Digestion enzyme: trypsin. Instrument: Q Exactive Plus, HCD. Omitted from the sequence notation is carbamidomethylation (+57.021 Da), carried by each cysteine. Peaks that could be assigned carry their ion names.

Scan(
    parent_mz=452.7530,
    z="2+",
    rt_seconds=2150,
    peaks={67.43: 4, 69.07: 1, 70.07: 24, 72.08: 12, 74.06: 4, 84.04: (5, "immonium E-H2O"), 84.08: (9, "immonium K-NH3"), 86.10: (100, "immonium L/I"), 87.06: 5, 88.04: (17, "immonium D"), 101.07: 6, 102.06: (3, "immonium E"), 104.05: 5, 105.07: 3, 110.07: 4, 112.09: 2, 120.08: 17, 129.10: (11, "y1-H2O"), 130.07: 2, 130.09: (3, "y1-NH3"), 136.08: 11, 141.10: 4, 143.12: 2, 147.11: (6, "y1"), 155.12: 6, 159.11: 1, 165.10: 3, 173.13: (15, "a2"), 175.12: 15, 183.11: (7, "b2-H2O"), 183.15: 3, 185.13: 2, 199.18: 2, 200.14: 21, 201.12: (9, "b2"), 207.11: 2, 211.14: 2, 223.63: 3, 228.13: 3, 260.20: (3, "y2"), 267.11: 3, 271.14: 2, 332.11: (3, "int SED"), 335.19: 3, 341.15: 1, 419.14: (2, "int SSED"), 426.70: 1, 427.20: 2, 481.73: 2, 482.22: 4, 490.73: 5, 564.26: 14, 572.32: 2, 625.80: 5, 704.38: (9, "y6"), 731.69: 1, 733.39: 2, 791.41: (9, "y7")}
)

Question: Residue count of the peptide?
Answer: 8 residues in total.

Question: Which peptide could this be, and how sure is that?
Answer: LSSEDILK
Confidence in the match: 99%
Also possible: -

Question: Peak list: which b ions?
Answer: b2.